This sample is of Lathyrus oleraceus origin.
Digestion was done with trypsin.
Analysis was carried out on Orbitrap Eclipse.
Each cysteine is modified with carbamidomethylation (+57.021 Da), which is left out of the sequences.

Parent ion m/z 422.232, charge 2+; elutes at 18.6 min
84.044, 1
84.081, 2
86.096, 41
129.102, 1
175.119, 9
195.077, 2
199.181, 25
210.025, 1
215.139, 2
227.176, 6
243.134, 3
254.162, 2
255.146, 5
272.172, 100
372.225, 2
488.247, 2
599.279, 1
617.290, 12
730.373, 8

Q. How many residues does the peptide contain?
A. Its length is 7 residues.

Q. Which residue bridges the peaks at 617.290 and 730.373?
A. A gap of 113.083 fits leucine or isoleucine (L/I), residue mass 113.084.

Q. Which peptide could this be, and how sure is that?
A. {"ILETDPR": "confident"}

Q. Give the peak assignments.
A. 84.044 = immonium E-H2O, 86.096 = immonium L/I, 175.119 = y1, 199.181 = a2, 215.139 = LE-CO internal, 227.176 = b2, 243.134 = LE internal, 254.162 = y2-H2O, 255.146 = y2-NH3, 272.172 = y2, 488.247 = y4, 599.279 = y5-H2O, 617.290 = y5, 730.373 = y6

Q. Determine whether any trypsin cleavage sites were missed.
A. Missed sites: 0.